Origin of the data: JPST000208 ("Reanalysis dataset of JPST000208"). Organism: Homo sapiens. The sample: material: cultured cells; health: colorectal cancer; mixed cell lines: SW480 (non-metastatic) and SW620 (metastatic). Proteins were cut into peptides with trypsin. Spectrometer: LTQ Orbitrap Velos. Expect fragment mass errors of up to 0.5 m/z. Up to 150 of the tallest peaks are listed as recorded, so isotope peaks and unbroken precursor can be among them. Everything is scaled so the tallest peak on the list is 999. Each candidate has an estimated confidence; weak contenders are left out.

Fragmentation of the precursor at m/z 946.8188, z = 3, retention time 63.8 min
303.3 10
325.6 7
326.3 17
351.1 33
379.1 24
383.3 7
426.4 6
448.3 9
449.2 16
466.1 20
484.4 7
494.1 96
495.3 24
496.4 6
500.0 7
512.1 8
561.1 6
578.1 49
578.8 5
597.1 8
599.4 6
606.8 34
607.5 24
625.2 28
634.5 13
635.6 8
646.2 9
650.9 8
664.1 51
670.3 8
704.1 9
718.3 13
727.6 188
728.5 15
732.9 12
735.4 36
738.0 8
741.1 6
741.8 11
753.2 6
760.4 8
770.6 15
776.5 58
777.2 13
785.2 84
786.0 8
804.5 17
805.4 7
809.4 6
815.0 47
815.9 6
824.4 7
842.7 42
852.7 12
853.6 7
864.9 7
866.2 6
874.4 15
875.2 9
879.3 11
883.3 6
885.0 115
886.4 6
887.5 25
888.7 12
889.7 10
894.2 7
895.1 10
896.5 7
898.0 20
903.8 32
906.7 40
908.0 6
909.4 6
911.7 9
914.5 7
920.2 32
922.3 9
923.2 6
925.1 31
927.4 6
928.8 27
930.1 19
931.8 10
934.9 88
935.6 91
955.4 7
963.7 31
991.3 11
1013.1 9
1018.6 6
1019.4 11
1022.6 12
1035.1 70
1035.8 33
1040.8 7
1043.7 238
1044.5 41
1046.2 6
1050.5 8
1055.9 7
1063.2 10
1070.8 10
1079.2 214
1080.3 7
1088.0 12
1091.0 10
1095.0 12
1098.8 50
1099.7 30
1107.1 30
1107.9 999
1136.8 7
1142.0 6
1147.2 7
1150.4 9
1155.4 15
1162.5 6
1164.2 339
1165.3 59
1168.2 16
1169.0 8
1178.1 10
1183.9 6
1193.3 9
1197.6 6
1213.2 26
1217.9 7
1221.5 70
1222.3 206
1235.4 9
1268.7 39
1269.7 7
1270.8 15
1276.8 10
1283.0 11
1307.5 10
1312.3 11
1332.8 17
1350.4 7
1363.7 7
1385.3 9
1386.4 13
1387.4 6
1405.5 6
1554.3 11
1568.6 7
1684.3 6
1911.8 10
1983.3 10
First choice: EGPIDLGAC(cam)NQDDWISAVRPVIEKR - 99%
Precursor error: +7.6 ppm; Cleavages seen: 12 of 24; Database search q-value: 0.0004; From protein: Ubiquitin carboxyl-terminal hydrolase isozyme L5 (UCHL5, Q9Y5K5); Position in protein: 183-207; Measured neutral mass: 2837.435 Da; Order not fixed by the main ion series: P3-I4, Q11-D12, W14-E23, K24-R25
Fragment assignments: 727.6 [y12++]; 785.2 [y13++]; 906.7 [y15++]; 963.7 [y16++]; 1043.7 [y17++]; 1079.2 [y18++]; 1107.9 [y19++]; 1164.2 [y20++]; 1221.5 [y21++]; 815.0 [y21+++]; 885.0 [y23+++]; 903.8 [y24+++]; 625.2 [b6]; 1268.7 [b23++]; 379.1 [b4-H2O]; 494.1 [b5-H2O]; 607.5 [b6-H2O]; 735.4 [b8-H2O]; 495.3 [b5-H2O iso1]